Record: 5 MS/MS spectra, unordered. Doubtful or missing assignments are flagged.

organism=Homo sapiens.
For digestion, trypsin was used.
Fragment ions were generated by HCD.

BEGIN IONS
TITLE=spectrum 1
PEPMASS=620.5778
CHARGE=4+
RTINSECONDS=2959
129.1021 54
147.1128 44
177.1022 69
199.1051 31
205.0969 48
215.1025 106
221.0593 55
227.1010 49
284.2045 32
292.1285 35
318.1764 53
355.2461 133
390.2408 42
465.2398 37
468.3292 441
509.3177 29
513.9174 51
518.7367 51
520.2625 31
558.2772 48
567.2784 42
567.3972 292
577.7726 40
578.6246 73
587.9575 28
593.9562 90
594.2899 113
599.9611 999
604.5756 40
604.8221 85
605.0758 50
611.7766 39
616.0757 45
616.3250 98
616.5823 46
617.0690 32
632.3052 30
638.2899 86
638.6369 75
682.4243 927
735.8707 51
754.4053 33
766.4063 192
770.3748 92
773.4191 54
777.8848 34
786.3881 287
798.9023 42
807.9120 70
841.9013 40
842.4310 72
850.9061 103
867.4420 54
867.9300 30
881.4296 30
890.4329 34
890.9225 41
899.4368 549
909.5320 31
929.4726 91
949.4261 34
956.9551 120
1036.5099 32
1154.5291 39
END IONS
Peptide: RVVIVDPETNKEM(ox)SVQEAYKK
Probability correct: 99%
Fragment matches: y15+++ 599.96; b6 682.42; y15++ 899.44; b4 468.33; b5 567.40; y13++ 786.39; y6 766.41; b3 355.25; y16++ 956.96; internal VD 215.10; y14++ 850.91; parent-NH3++++ 616.33; parent-CH4SO++++ isotope 604.82; b14++ 807.91; y15-CH4SO++ 867.44; y1-H2O 129.10; y8+++ 318.18; y12++ 735.87; parent-CH4SO++++ 2nd isotope 605.08; internal PE 227.10; parent-H2O++++ 616.08; y1 147.11; b7++ 390.24; b14-H2O++ 798.90; y15-NH3++ 890.92; y14-H2O++ 841.90; parent-CH4SO++++ 604.58; y13-NH3++ 777.88; y15-H2O++ 890.43; b5++ 284.20; y4 509.32

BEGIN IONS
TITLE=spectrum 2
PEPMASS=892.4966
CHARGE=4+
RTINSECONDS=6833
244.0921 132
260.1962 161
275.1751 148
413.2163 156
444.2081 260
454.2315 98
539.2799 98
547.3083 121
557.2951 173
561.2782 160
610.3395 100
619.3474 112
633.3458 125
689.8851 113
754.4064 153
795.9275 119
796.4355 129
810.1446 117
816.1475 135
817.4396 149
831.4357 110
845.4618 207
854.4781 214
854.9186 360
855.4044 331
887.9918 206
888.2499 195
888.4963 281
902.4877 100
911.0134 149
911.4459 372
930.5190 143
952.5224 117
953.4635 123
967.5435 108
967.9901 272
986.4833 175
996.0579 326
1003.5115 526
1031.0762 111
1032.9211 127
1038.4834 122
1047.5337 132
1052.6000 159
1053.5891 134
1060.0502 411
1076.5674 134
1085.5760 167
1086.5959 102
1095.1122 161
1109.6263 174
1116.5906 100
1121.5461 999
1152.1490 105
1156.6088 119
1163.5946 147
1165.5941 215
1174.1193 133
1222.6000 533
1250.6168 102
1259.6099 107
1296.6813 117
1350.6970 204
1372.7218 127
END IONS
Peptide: ELASALKSALSGHLETVILGLLKTPAQYDASELK
Probability correct: 90%
Fragment matches: y10 1121.55; y11 1222.60; b20++ 996.06; parent-NH3++++ isotope 888.50; b17++ 854.48; b17-H2O++ 845.46; parent-H2O++++ 887.99; y12 1350.70; parent-NH3++++ 888.25; y20++ 1095.11; y2 260.20; y10++ 561.28; b21++ 1052.60; b15++ 754.41; b18++ 911.01; y15++ 817.44; y17++ 930.52; b24+++ 816.15; b11-H2O 1053.59; b16-NH3++ 796.44; b13++ 633.35; y8 953.46; y5 547.31; b16-H2O++ 795.93; b14++ 689.89; b19++ 967.54; y20-NH3++ 1086.60; b18-NH3++ 902.49; b5-H2O 454.23

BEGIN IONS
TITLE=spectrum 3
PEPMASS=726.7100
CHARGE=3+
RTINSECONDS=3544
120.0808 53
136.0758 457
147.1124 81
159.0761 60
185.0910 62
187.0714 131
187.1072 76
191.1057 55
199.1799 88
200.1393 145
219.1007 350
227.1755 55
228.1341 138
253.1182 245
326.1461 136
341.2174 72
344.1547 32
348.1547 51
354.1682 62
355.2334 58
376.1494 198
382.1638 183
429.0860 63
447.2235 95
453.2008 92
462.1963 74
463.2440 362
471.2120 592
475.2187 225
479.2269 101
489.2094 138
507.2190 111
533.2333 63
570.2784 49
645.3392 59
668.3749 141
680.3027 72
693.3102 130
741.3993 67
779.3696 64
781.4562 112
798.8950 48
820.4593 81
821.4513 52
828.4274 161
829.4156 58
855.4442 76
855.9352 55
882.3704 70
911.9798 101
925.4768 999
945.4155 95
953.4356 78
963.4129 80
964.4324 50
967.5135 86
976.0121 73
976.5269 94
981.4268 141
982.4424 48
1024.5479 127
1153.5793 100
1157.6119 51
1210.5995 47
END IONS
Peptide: NIIQQAIDAGEVPSYNAFVK via the M+1 peak
Probability correct: 90%
Fragment matches: y8 925.48; imm. Y 136.08; y8++ 463.24; y7 828.43; a2 200.14; b6 668.37; b2 228.13; b10 1024.55; b7 781.46; b11 1153.58; internal VPSY 447.22; b9 967.51; y1 147.11; internal PSYN 462.20; b3 341.22; internal PSYNAF 680.30; y6 741.40; internal PSYNA 533.23; internal IIQ 355.23; imm. F 120.08; internal PSY 348.15; y11 1210.60

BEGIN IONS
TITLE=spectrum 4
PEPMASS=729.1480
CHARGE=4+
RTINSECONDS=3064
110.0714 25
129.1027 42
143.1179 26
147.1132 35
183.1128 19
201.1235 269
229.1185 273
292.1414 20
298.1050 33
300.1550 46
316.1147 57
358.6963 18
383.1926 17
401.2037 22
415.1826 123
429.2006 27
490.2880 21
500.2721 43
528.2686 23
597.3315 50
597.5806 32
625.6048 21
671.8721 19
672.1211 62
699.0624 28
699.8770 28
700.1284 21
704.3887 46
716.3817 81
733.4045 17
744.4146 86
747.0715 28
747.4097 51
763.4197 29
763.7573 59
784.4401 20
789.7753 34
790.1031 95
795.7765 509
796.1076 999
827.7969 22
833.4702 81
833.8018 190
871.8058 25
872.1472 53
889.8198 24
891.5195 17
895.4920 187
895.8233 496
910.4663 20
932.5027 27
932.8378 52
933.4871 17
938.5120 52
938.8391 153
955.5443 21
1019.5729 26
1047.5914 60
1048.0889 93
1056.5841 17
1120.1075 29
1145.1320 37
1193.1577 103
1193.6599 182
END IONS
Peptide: VEADIPGHGQEVLIRLFKGHPETLEK via the M+1 peak
Probability correct: 55%
Close rivals: VEADIPGHGQ(deam)EVLIRLFKGHPETLEK (35%)
The 1 Da shift has two readings: isotope or deamidation.
Fragment matches for the first candidate: y21+++ isotope 796.11; y21+++ 795.78; y24+++ isotope 895.82; b2 229.12; a2 201.12; y22+++ isotope 833.80; y24+++ 895.49; y21++ isotope 1193.66; y25+++ isotope 938.84; b4 415.18; y21++ 1193.16; y18++ isotope 1048.09; y19+++ 744.41; y22+++ 833.47; y6 716.38; y24++++ isotope 672.12; y18++ 1047.59; y20+++ isotope 763.76; internal EAD 316.11; y23+++ isotope 872.15; y25+++ 938.51; b3 300.16; a5 500.27; y1-H2O 129.10; y1 147.11; internal EAD-H2O 298.11; y20+++ 763.42; internal EADI 429.20; y23+++ 871.81; imm. H 110.07; b5 528.27; b8-H2O++ 401.20; y4 490.29; y8 910.47; internal PGH 292.14; y24++++ 671.87; y6++ 358.70; internal DIPG 383.19

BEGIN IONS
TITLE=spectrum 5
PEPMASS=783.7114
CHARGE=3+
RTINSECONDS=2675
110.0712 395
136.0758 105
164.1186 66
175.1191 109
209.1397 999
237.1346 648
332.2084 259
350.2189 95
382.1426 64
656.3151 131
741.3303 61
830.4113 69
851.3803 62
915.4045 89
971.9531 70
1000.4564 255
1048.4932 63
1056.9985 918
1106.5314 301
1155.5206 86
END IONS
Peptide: HVIGLQMGSN(deam)RGASQAGMTGYGR
Probability correct: 85%
Fragment matches: a2 209.14; y21++ 1057.00; b2 237.13; imm. H 110.07; y22++ 1106.53; b3-H2O 332.21; y20++ 1000.46; y13++ 656.32; y1 175.12; imm. Y 136.08; b3 350.22; y18++ 915.40; y12 1155.52; y19++ 971.95; y21-NH3++ 1048.49; y17++ 851.38; y7 741.33